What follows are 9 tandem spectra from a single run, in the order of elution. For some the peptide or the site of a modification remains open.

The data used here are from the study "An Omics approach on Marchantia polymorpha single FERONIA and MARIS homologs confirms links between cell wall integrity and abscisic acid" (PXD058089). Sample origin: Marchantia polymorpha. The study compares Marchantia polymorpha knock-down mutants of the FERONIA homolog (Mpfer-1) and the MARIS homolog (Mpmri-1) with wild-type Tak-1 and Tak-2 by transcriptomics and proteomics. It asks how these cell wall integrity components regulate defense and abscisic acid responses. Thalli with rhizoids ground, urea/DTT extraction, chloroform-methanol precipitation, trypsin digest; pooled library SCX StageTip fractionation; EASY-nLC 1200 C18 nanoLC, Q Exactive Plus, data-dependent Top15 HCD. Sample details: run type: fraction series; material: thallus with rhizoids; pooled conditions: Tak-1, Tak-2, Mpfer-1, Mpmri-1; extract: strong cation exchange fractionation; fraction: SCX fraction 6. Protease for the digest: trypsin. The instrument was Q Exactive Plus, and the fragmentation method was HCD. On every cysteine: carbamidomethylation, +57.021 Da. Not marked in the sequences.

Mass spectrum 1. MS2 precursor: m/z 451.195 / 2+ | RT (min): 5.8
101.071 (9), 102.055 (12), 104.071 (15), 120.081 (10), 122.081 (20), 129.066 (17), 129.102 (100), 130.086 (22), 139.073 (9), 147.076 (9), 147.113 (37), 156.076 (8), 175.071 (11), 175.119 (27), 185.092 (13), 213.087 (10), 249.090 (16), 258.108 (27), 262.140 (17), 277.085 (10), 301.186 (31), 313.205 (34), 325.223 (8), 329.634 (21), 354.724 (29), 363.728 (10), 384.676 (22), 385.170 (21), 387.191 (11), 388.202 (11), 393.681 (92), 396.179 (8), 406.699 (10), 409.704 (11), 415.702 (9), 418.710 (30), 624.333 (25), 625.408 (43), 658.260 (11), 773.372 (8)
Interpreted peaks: nothing assigned
Suggested sequence: unknown

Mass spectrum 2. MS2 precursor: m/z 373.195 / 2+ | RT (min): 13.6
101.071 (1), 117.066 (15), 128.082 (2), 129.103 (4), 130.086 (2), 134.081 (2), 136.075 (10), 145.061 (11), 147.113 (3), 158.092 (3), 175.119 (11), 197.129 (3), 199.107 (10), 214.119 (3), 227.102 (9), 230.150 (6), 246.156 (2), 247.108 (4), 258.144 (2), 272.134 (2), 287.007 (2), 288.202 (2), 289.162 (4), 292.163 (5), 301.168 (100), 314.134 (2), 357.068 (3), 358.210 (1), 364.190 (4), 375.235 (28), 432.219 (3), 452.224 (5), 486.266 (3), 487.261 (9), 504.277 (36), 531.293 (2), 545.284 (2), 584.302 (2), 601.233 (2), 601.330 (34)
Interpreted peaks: 175.119 y1+ +R; 288.202 y2+ +I; 375.235 y3+ +S; 504.277 y4+ +E; 601.330 y5+ +P; 301.168 y5++; 145.061 b2+ +GS; 158.092 y1-NH3+; 358.210 y3-NH3+; 486.266 y4-H2O+; 584.302 y5-NH3+; 292.163 y5-H2O++; 117.066 a2+; 214.119 a3+; 364.190 p-H2O++; 199.107 int(PE-CO); 227.102 int(PE); 314.134 int(SPE)
Suggested sequence: GSPESIR
Probability correct: 90%
Molecular formula: C30H52N10O12

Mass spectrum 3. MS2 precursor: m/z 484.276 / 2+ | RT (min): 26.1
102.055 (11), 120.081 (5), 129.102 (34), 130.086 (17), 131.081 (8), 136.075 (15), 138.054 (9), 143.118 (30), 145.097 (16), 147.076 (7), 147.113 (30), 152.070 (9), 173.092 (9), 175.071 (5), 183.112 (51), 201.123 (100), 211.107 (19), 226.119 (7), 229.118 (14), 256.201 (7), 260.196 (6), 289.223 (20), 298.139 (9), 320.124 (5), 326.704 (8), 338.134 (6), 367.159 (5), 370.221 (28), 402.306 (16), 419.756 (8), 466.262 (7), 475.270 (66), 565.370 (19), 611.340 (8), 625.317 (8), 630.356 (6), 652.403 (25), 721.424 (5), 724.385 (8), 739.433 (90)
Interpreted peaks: nothing assigned
Suggested sequence: none found

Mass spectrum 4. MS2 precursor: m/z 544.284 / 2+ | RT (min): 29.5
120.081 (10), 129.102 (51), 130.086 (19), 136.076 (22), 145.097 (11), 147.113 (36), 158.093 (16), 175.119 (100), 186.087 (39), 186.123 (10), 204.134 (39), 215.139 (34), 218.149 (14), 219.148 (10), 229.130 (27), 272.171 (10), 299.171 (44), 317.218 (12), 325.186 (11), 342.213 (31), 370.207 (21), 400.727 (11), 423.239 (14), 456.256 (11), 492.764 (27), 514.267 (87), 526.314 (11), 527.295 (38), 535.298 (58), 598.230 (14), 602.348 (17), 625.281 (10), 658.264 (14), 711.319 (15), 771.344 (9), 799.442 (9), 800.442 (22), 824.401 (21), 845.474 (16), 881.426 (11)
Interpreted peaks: nothing assigned
Suggested sequence: unknown

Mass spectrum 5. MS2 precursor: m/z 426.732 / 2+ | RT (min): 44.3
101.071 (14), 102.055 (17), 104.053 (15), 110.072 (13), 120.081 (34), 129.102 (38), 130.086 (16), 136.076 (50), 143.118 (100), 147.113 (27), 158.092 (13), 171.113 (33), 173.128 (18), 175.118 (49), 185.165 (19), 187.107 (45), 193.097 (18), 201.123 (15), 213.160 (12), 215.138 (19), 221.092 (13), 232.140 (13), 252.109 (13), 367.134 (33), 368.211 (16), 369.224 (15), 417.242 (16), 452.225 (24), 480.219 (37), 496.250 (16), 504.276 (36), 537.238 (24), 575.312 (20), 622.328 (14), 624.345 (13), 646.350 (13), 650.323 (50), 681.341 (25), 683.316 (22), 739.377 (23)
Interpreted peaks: nothing assigned
Suggested sequence: not identified

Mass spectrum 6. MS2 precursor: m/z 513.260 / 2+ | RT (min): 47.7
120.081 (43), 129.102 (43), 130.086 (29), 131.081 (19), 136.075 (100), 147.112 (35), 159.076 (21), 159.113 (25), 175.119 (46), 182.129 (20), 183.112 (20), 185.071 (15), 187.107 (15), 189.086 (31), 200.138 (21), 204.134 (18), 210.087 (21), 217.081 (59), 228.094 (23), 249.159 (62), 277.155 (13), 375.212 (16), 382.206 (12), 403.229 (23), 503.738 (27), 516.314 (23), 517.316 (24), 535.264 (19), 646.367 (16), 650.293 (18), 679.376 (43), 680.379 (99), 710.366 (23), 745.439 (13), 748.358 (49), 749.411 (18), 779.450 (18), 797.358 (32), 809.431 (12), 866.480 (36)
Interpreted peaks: 175.119 y1+ +R; 710.366 y6+; 809.431 y7+ +V; 217.081 b2+ +SE; 375.212 y3-H2O+; 646.367 y6-CH4SO+; 745.439 y7-CH4SO+; 189.086 a2+; 120.081 imm(F)
Suggested sequence: SEVAVM[Oxidation]AFR
Probability correct: 35%

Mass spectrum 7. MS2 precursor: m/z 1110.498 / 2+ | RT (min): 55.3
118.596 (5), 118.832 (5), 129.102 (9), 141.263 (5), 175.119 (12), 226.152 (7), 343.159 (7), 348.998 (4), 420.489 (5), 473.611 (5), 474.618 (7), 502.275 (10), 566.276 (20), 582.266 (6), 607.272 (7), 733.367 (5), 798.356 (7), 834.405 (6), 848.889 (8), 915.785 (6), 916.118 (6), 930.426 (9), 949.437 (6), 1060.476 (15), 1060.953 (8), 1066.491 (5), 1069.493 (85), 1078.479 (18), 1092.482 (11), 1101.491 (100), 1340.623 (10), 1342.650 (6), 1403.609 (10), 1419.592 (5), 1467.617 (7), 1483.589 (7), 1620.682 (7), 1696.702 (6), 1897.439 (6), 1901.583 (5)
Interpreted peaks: nothing assigned
Suggested sequence: no peptide assigned

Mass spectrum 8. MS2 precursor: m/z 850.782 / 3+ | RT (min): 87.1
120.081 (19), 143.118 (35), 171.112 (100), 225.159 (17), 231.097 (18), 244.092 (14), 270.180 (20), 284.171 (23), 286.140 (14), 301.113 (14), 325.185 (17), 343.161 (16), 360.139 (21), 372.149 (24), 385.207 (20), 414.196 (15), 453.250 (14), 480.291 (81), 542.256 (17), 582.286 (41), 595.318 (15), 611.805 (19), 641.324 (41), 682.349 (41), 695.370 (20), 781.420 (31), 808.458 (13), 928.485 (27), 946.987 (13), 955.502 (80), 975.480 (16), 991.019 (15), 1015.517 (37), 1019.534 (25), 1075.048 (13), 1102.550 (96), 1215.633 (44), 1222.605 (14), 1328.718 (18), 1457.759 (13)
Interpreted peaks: nothing assigned
Suggested sequence: unidentified

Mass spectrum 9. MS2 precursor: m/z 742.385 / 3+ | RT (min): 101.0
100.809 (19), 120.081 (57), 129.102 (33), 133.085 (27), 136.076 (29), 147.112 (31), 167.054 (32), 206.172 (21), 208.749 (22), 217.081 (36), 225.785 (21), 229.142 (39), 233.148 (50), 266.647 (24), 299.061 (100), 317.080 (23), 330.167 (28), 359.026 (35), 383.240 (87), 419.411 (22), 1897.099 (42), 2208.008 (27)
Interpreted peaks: nothing assigned
Suggested sequence: unassigned